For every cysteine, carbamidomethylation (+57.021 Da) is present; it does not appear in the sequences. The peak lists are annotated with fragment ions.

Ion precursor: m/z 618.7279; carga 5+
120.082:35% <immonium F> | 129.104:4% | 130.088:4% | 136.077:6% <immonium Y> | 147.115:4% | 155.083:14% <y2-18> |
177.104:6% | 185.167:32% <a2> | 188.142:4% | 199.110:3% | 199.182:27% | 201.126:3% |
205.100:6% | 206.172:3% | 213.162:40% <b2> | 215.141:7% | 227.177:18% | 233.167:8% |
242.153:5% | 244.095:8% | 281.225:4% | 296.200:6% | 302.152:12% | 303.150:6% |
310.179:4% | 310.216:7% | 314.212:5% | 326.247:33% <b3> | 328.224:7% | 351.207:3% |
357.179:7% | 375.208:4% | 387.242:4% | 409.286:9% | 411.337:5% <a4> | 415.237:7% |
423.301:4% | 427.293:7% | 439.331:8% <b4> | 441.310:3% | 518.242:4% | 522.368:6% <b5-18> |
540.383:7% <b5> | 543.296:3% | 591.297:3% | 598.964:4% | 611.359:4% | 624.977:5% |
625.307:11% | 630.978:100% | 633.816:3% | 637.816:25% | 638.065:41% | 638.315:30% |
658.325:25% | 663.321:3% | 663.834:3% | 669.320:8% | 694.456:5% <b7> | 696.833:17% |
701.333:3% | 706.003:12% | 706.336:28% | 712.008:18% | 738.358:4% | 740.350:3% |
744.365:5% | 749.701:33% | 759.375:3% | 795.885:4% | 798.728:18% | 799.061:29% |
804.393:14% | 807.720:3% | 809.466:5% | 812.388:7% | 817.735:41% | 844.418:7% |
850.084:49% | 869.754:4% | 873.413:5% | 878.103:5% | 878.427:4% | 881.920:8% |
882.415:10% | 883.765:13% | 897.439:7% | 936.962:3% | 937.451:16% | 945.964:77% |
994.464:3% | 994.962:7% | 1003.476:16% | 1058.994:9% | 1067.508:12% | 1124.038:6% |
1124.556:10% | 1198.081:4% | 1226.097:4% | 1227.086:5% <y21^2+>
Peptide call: VLLITPGFLQDPWCKYQMLQALTEAPG, 0.60; none of these, 0.40

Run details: Material from Homo sapiens was analysed. Tandem mass spectra were obtained by HCD.